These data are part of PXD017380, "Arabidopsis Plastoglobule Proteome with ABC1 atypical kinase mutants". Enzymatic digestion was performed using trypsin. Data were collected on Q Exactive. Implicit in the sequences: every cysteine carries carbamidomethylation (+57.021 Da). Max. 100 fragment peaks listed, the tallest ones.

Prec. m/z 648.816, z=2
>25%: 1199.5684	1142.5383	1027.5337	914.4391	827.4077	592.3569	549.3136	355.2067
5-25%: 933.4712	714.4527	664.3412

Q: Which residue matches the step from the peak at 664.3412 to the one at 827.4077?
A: Observed 163.0665, residue mass 163.0633, matched to tyrosine (Y).

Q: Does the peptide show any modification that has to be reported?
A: Nope.

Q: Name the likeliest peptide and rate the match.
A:
1. PGDISYDQFVR, probability 0.99

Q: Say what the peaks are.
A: 549.3136 (y4) | 664.3412 (y5) | 827.4077 (y6) | 914.4391 (y7) | 1027.5337 (y8) | 1142.5383 (y9) | 1199.5684 (y10)

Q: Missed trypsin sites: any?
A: No missed cleavages.

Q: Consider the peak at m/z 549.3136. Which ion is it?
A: That's y4 at m/z 549.3136, in other words the last 4 residues (QFVR), charge 1+.

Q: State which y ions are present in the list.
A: y4, y5, y6, y7, y8, y9 and y10.